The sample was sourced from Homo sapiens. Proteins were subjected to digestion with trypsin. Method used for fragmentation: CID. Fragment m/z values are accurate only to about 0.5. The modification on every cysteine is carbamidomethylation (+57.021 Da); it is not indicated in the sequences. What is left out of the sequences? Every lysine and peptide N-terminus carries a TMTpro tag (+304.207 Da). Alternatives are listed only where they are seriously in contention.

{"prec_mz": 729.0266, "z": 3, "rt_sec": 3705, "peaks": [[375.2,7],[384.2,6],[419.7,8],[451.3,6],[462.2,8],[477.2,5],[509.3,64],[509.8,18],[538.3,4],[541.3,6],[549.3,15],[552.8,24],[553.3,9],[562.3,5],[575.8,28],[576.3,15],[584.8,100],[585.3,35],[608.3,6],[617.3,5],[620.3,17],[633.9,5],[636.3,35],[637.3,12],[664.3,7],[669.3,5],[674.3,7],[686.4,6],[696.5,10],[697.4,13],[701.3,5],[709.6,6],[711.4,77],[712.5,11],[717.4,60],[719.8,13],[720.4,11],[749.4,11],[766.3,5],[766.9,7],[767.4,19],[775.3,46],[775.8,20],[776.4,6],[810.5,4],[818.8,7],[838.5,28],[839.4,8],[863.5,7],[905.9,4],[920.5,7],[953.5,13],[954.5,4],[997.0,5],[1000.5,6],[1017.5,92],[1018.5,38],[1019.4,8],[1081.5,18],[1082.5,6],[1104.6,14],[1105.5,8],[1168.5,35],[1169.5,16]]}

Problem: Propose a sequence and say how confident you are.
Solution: ADEFADQSPGNLSSSSLR
Est. probability: 0.99
Next best: none close

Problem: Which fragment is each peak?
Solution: 375.2: y3, 462.2: y4, 509.3: y10 2+, 549.3: y5, 552.8: y11 2+, 584.8: b8 2+, 620.3: b3, 636.3: y6, 637.3: y6 isotope, 674.3: y13 2+, 749.4: y7 or b4-H2O, 766.3: b12-H2O 2+, 767.4: b4, 775.3: b12 2+, 838.5: b5, 839.4: b5 isotope, 863.5: y8, 920.5: y9, 953.5: b6, 954.5: b6 isotope, 997.0: b17-H2O 2+, 1017.5: y10, 1018.5: y10 isotope, 1081.5: b7, 1082.5: b7 isotope, 1104.6: y11, 1105.5: y11 isotope, 1168.5: b8, 1169.5: b8 isotope

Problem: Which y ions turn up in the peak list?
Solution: y3, y4, y5, y6, y8, y9, y10, y11 and y13.

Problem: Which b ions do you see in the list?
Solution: b3, b4, b5, b6, b7, b8 and b12.

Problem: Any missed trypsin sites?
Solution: Missed sites: 0.